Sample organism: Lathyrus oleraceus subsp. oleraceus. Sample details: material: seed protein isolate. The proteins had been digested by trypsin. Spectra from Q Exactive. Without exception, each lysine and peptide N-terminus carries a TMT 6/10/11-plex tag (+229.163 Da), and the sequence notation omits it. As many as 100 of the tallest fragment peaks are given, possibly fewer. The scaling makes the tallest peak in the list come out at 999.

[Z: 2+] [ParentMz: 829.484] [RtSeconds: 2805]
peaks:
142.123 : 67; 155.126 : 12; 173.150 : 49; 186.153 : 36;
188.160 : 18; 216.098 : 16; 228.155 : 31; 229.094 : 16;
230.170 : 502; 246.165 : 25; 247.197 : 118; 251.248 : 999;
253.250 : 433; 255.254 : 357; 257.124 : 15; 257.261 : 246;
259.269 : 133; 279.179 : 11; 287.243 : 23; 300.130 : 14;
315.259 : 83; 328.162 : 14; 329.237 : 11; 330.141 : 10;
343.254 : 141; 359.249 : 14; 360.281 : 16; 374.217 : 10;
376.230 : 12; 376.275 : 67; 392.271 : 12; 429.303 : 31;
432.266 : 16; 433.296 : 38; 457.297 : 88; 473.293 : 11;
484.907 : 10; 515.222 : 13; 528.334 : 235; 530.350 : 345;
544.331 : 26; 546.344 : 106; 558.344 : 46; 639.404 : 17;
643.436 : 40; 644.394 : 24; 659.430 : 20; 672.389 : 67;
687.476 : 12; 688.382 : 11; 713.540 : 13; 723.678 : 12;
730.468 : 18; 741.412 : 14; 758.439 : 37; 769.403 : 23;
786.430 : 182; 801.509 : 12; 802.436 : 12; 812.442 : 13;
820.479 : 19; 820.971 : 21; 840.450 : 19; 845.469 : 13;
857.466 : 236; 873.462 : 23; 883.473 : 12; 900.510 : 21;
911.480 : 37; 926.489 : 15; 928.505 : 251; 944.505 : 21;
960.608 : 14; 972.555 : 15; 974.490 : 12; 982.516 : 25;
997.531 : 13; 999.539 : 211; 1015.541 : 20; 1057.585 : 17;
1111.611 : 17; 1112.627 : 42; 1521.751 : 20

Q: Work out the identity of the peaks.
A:
230.17 tag ion
257.12 internal NAA
300.13 internal NNA
315.26 a1
328.16 internal NAAA
330.14 internal NTN
343.25 b1
359.25 y1-NH3
376.28 y1
429.30 a2
433.30 y2
457.30 b2
528.33 y3-H2O
530.35 a3
546.34 y3
558.34 b3
644.39 a4
659.43 y4
672.39 b4
730.47 y5
758.44 a5
769.40 b5-NH3
786.43 b5
801.51 y6
820.48 p-H2O 2+
820.97 p-NH3 2+
857.47 b6
900.51 a7
911.48 b7-NH3
928.51 b7
982.52 b8-NH3
999.54 b8
1112.63 b9

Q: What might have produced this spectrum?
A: LNTNNAAALP[Oxidation]GK
Match confidence: 90%

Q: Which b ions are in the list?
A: b1, b2, b3, b4, b5, b6, b7, b8 and b9.

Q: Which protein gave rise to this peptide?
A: Non-specific lipid-transfer protein 1 (A0A161AT60, Pisum sativum), residues 89 to 100; number of other genes with the same peptide: 6.